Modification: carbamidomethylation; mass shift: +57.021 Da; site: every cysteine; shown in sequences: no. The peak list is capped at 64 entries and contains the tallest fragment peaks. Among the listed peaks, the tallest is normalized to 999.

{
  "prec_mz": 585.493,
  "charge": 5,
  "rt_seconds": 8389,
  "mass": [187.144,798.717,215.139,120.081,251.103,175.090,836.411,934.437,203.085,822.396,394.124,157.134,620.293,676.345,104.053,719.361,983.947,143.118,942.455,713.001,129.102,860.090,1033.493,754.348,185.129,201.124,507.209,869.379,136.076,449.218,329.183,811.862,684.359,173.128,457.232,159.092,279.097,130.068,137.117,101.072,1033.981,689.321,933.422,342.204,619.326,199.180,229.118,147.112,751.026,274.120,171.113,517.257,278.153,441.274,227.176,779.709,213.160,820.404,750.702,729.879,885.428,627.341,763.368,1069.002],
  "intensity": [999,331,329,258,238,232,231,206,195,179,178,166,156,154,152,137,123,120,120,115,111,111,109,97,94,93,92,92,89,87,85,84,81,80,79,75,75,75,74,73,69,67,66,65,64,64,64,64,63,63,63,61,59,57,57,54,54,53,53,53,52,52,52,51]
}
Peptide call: TLMALGSLAVTKN[+0.9840]DGHYRGDPNWFMK
Chance of being right: 99%
Calculated mass: 2922.4157 Da
Backbone bonds with an ion: 16 of 25
Protein match: Transgelin (TAGLN, Q01995)
Protein positions: 129-154
Organism: Homo sapiens
Order not fixed by the main ion series: T1-L2, G15-D20, P21-F24
Marked peaks:
immonium M	104.053
immonium F	120.081
y1-H2O+	129.102
immonium Y	136.076
internal-LG-CO	143.118
y1+	147.112
internal-AL-CO	157.134
immonium W	159.092
internal-LG	171.113
internal-SL-CO	173.128
internal-MA-CO	175.090
internal-AL	185.129
a2+	187.144
internal-SL	201.124
internal-MA	203.085
b2+	215.139
y2+	278.153
internal-ALGS	329.183
internal-HYR	457.232
y17+++	689.321
y18+++	713.001
y19+++	750.702
y12++	754.348
y20+++	779.709
y21+++	798.717
y13++	811.862
y6+	822.396
y22+++	836.411
y23+++	860.090
y14++	869.379
y15++	933.422
y16++	983.947
y17++	1033.493
y18++	1069.002

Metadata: The biological material was derived from Homo sapiens. Sample conditions: material: prostate tissue, FFPE radical prostatectomy; extract: whole cell protein extract, FASP digest; method: super-SILAC spike-in, SAX fractionation, Q Exactive. Proteins were cut into peptides with trypsin. Fragment ions were generated by HCD.